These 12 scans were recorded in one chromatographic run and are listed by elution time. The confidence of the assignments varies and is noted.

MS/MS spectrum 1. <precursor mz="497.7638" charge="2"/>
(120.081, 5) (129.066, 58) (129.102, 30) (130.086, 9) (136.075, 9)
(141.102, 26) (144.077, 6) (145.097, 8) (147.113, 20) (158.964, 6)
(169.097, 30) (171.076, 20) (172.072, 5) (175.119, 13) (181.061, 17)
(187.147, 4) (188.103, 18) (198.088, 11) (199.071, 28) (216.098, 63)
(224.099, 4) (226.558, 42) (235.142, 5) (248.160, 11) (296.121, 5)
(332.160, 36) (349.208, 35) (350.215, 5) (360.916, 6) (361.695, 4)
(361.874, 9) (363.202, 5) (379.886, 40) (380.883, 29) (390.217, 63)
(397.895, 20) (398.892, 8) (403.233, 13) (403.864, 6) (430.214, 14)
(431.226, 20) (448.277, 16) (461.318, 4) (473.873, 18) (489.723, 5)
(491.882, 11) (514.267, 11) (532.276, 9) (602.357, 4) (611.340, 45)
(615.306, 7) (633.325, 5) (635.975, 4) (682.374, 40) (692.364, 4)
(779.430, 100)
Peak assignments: y(1) +K 147.113 | y(2) +T 248.160 | y(3) +T 349.208 | y(4) +V 448.277 | y(5) +Y 611.340 | y(6) +A 682.374 | y(7) +P 779.430 | y(7)^2 390.217 | b(2) +TN 216.098 | y(1)-H2O 129.102 | y(1)-NH3 130.086 | b(2)-H2O 198.088 | b(2)-NH3 199.071 | b(3)-NH3 296.121 | a(2) 188.103 | internal-PA-CO 141.102 | internal-PA 169.097 | internal-PAY 332.160 | internal-PAYV 431.226 | internal-PAYVT 532.276 | internal-PAYVTT 633.325 | imm Y 136.075
Proposed peptide: TNPAYVTTK, secure
Mods: none
Molecular formula: C44H71N11O15
Precursor mass error: -0.1 ppm
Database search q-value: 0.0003
Protein: Glycoside hydrolase family 125 protein (FOMPIDRAFT_160163, S8EEV8)
Protein positions: 382-390

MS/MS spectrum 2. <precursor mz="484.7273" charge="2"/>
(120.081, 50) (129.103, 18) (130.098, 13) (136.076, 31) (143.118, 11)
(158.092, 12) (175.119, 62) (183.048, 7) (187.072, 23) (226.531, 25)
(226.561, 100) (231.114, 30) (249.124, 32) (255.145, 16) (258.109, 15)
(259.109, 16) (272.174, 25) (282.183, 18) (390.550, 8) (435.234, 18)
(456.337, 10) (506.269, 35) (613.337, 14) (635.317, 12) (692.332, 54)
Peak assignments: y(1) +R 175.119 | y(2) +P 272.174 | y(3) +Y 435.234 | y(4) +A 506.269 | y(5) +E 635.317 | y(6) +G 692.332 | y(1)-NH3 158.092 | y(2)-NH3 255.145 | b(2)-H2O 259.109 | a(2) 249.124 | internal-GE 187.072 | internal-GEA 258.109 | imm F 120.081 | imm Y 136.076
Proposed peptide: EFGEAYPR, secure
Mods: none
Molecular formula: C44H61N11O14
Precursor mass error: +0.1 ppm
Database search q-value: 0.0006

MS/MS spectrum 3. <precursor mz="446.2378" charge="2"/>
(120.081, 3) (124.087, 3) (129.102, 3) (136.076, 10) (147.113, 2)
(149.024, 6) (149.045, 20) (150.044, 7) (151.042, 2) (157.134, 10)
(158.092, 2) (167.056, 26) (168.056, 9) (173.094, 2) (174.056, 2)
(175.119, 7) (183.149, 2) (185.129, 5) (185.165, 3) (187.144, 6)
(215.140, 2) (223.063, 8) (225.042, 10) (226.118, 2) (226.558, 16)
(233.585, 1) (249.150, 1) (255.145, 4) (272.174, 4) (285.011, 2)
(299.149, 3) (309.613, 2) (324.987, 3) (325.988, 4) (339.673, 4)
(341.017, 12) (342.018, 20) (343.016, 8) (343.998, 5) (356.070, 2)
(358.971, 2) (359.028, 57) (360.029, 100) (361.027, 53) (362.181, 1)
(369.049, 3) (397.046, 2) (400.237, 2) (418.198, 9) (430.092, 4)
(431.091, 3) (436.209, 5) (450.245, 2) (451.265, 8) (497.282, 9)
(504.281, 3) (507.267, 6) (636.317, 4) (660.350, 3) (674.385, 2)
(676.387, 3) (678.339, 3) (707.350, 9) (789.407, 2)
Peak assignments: y(1) +R 175.119 | y(4) +AFG 450.245 | y(5) +G 507.267 | y(6) +E 636.317 | y(7) +A 707.350 | b(2) +AL 185.129 | y(1)-NH3 158.092 | y(3)-NH3 362.181 | a(2) 157.134 | imm F 120.081
Proposed peptide: ALAEGAFGR, probable
Mods: none
Molecular formula: C39H62N12O12
Precursor mass error: +0.0 ppm
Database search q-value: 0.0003
Protein: Nudix hydrolase domain-containing protein (FOMPIDRAFT_1037232, S8E6M2)
Protein positions: 225-233

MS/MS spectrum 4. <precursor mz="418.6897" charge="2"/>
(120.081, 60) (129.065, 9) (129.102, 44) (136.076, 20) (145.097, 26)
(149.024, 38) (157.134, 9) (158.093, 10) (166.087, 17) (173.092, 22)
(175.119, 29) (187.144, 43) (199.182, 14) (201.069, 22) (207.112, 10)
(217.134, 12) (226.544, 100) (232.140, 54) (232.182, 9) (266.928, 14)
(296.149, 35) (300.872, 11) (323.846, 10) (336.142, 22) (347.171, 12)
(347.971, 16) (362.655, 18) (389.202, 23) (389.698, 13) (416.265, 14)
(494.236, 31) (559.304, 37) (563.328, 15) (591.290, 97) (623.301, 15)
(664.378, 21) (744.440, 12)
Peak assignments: y(1) +R 175.119 | y(2) +G 232.140 | y(3) +D 347.171 | y(4) +F 494.236 | y(5) +P 591.290 | y(5)^2 296.149 | y(1)-NH3 158.093 | imm F 120.081
Proposed peptide: MNPFDGR, secure
Mods: none
Molecular formula: C35H53N11O11S
Precursor mass error: +0.2 ppm
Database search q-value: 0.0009

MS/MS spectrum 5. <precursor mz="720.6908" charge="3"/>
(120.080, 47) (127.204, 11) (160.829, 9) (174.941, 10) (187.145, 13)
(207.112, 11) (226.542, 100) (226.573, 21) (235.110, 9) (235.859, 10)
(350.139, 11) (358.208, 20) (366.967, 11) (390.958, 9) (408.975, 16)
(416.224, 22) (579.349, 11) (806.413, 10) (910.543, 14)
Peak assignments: y(4) 358.208 | y(9) 910.543 | b(2) +FS 235.110 | b(3) +D 350.139 | a(2) 207.112 | imm F 120.080
Proposed peptide: FSDEATGEEGVQPVRVTPGGK, uncertain

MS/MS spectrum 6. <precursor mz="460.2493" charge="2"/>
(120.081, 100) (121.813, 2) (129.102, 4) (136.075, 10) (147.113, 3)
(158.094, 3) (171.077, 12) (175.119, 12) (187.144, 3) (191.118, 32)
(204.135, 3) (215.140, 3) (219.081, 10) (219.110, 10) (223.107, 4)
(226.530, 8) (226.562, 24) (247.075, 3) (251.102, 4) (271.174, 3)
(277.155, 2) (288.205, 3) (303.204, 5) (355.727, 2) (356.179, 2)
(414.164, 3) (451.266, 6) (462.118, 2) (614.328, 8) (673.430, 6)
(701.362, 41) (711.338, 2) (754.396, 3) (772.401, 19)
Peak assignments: y(1) +K 147.113 | y(2) +G 204.135 | y(3) +V 303.204 | y(7) 673.430 | b(2) +DM 247.075 | y(1)-H2O 129.102 | a(2) 219.081
Proposed peptide: DMGTIVVGK, probable
Mods: none
Molecular formula: C39H70N10O13S
Precursor mass error: -0.4 ppm
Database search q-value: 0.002
Protein: Eukaryotic peptide chain release factor GTP-binding subunit (FOMPIDRAFT_1035273, S8EHD3)
Protein positions: 391-399
Probably mixed in: FASYYIR (2+), giving y(1) 175.119 | y(2) 288.205 | y(3) 451.266 | y(4) 614.328 | y(5) 701.362 | y(6) 772.401

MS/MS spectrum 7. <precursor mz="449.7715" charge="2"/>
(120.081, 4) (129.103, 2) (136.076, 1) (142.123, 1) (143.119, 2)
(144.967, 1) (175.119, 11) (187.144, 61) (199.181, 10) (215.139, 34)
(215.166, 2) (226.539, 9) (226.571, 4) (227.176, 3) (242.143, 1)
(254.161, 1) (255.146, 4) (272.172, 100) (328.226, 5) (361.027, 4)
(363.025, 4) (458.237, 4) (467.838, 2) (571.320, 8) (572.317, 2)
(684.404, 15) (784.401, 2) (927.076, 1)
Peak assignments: y(1) +R 175.119 | y(2) +P 272.172 | y(4) +AD 458.237 | y(5) +I 571.320 | y(6) +L 684.404 | b(2) +TL 215.139 | b(3) +L 328.226 | y(2)-H2O 254.161 | y(2)-NH3 255.146 | a(2) 187.144 | internal-LL-CO 199.181 | internal-LL 227.176
Proposed peptide: TLLIADPR, secure
Mods: none
Molecular formula: C40H71N11O12
Precursor mass error: +0.1 ppm
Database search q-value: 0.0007

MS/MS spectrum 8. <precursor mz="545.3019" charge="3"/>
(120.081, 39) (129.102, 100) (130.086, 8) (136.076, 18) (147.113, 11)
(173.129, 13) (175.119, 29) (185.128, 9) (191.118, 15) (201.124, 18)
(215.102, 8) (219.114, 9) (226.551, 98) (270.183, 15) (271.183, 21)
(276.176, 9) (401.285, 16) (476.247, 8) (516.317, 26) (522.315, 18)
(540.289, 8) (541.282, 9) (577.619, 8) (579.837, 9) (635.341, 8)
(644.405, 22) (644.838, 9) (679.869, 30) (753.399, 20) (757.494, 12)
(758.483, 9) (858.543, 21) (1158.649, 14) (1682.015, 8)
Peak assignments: y(1) +R 175.119 | y(3) +LL 401.285 | y(4) +D 516.317 | y(5) +K 644.405 | y(6) +L 757.494 | y(7) +T 858.543 | y(9)^2 +GQ 522.315 | y(10) +D 1158.649 | y(10)^2 579.837 | y(12)^2 +AE 679.869 | y(13)^2 +F 753.399 | b(2) +KF 276.176 | b(4) +AE 476.247 | y(11)-H2O^2 635.341 | internal-FA-CO 191.118 | internal-FA 219.114 | imm F 120.081
Proposed peptide: KFAEDGQTLKDLLR, secure
Mods: none
Molecular formula: C72H120N20O23
Precursor mass error: +0.2 ppm
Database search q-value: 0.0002
Protein: Transaldolase (FOMPIDRAFT_1025945, S8F8Q4)
Protein positions: 308-321

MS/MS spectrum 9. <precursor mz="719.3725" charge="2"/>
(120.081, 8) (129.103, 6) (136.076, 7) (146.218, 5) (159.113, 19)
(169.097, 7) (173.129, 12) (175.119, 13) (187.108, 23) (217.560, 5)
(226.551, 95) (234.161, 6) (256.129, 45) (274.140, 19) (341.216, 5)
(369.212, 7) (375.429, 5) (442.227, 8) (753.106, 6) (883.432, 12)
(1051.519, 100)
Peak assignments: y(1) +R 175.119 | y(7) 883.432 | y(9) +PA 1051.519 | b(2) +SV 187.108 | b(3) +S 274.140 | b(2)-H2O 169.097 | b(3)-H2O 256.129 | b(4)-H2O 369.212 | a(2) 159.113 | imm Y 136.076
Proposed peptide: SVSIPAPVYYADR, probable
Mods: none
Molecular formula: C66H100N16O20
Precursor mass error: +0.3 ppm
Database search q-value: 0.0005
Protein: Piwi domain-containing protein (FOMPIDRAFT_1111804, S8EIZ4)
Protein positions: 653-665

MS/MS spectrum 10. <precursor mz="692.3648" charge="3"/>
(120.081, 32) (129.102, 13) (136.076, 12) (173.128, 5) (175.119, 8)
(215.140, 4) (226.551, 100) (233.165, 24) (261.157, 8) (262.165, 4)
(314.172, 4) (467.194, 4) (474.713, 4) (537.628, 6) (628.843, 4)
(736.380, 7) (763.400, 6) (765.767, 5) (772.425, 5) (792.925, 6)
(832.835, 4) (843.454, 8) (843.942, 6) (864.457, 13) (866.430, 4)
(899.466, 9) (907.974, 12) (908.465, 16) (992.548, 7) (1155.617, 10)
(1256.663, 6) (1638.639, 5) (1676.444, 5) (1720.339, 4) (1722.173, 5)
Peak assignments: y(1) +R 175.119 | y(6) 763.400 | y(7) +T 864.457 | y(8) +K 992.548 | y(9) +Y 1155.617 | y(10) +T 1256.663 | y(10)^2 628.843 | y(12)^2 +SQ 736.380 | y(13)^2 +L 792.925 | y(14)^2 +T 843.454 | y(15)^2 +E 907.974 | b(2) +LF 261.157 | y(15)-NH3^2 899.466 | a(2) 233.165 | internal-TL 215.140 | imm F 120.081 | imm Y 136.076
Proposed peptide: LFETLSQTYKTEAFLQR, secure
Mods: none
Molecular formula: C95H147N23O29
Precursor mass error: -0.5 ppm
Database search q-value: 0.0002
Protein: Peptidase M20 dimerisation domain-containing protein (FOMPIDRAFT_1063152, S8DM60)
Protein positions: 83-99

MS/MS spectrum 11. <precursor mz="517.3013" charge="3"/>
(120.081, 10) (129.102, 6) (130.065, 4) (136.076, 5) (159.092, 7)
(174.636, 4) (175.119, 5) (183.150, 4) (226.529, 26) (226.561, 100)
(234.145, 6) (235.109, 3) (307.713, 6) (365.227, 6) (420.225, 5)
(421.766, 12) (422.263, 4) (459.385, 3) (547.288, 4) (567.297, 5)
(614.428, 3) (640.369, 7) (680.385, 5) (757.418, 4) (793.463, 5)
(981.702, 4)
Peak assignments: y(2) +SK 234.145 | y(3) +W 420.225 | y(4) +F 567.297 | y(5) +I 680.385 | y(6) +I 793.463 | b(4) 547.288 | y(1)-H2O 129.102 | a(2) 235.109 | imm F 120.081 | imm W 159.092
Proposed peptide: DFRKPLIIFWSK, secure
Mods: none
Molecular formula: C77H116N18O16
Precursor mass error: +0.3 ppm
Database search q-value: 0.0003
Protein: 2-oxoglutarate dehydrogenase, mitochondrial (FOMPIDRAFT_130544, S8FDL0)
Protein positions: 831-842

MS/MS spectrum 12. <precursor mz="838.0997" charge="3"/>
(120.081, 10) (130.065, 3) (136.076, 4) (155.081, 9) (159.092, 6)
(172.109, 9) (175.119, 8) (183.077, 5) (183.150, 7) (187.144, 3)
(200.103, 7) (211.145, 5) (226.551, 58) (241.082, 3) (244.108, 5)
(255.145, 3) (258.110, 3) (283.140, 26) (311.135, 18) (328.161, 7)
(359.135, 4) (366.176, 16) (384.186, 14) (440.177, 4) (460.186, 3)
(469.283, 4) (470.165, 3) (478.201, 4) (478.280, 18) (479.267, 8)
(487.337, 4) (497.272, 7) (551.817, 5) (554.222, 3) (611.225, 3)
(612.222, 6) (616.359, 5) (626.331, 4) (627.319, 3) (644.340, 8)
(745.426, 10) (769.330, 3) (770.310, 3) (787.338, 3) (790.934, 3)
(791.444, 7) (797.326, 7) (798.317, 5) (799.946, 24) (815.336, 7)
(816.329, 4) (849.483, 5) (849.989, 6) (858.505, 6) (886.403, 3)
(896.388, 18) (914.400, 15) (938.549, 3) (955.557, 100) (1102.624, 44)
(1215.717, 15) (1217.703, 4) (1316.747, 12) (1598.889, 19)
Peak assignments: y(1) +R 175.119 | y(4) +AIK 487.337 | y(6) +EE 745.426 | y(7) +I 858.505 | y(8) +P 955.557 | y(8)^2 478.280 | y(9) +F 1102.624 | y(9)^2 551.817 | y(10) +L 1215.717 | y(11) +T 1316.747 | y(14) +PGQ 1598.889 | y(14)^2 799.946 | y(15)^2 +V 849.483 | b(2) +QA 200.103 | b(3) +Q 328.161 | b(7) 815.336 | b(8) +V 914.400 | y(8)-H2O^2 469.283 | y(14)-H2O^2 790.934 | y(14)-NH3^2 791.444 | b(2)-NH3 183.077 | b(3)-NH3 311.135 | b(4)-NH3 440.177 | b(5)-H2O 554.222 | b(6)-NH3 612.222 | b(7)-H2O 797.326 | b(7)-NH3 798.317 | b(8)-H2O 896.388 | a(2) 172.109 | a(7) 787.338 | a(8) 886.403 | internal-PG 155.081 | internal-PI-CO 183.150 | internal-PI 211.145 | internal-GW 244.108 | internal-QE 258.110 | internal-PGQ 283.140 | internal-DGW 359.135 | internal-PGQT 384.186 | internal-PGQTL 497.272 | internal-PGQTLF 644.340 | imm F 120.081 | imm W 159.092 | y(15)^2+i 849.989
Proposed peptide: QAQEDGWVPGQTLFPIEEAIKR, secure
Mods: none
Molecular formula: C113H174N30O35
Precursor mass error: +0.6 ppm
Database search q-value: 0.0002

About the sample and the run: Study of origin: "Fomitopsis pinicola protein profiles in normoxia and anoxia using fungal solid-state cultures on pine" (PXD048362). Sample source (organism): Fomitopsis pinicola. Digestion protease: trypsin. The measurements were made on Orbitrap Exploris 480.